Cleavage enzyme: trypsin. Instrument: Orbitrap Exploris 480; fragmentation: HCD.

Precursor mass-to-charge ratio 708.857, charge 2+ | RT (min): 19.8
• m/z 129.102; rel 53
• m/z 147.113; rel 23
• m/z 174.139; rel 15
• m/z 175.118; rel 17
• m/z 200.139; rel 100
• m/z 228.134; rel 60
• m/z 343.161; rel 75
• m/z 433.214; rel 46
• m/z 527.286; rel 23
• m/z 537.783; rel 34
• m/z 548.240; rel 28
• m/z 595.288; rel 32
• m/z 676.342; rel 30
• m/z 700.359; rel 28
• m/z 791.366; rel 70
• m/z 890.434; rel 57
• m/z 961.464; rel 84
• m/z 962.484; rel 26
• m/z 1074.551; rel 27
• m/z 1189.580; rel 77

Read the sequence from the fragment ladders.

Precursor: m/z 708.857; charge: 2+; neutral mass: 1415.699 Da.

For the y series, read from the C-terminus and start from water plus a proton (19.018):
y1 175.118: +156.100 = R
y 433.214: +258.096 = maybe E + E
y 548.240: +115.026 = D
y 676.342: +128.102 = K
y 791.366: +115.024 = D
y 890.434: +99.068 = V
y 961.464: +71.030 = A
y 1074.551: +113.087 = L/I
y 1189.580: +115.029 = D
Remaining mass between the last y ion and MH+: 227.13 = a gap that may be A + R, or L/I + N, or Q + V (this step gives no order)

Here is the b series, read from the N-terminus and starting from a proton (1.007):
b2 228.134: +227.127 = a gap that may be A + R, or L/I + N, or Q + V (this step gives no order)
b3 343.161: +115.027 = D
b5 527.286: +184.125 = a gap that may be A + L/I (this step gives no order)

So far the sequence reads <227.127>DLAVDKD<258.096>R, with masses in place of the unread parts. Mass does not tell L from I, so L stands for either.

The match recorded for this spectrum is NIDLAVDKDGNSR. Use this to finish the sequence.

227.127: NI, 227.127 by calculation
258.096: GNS, 258.096 by calculation
Calculated mass 1415.700 Da; observed 1415.699 Da.

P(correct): 99%
Ion assignments: 175.12 (y1), 200.14 (a2), 228.13 (b2), 343.16 (b3), 433.21 (y4), 527.29 (b5), 537.78 (y10++), 548.24 (y5), 595.29 (y11++), 676.34 (y6), 791.37 (y7), 890.43 (y8), 961.46 (y9), 1074.55 (y10), 1189.58 (y11)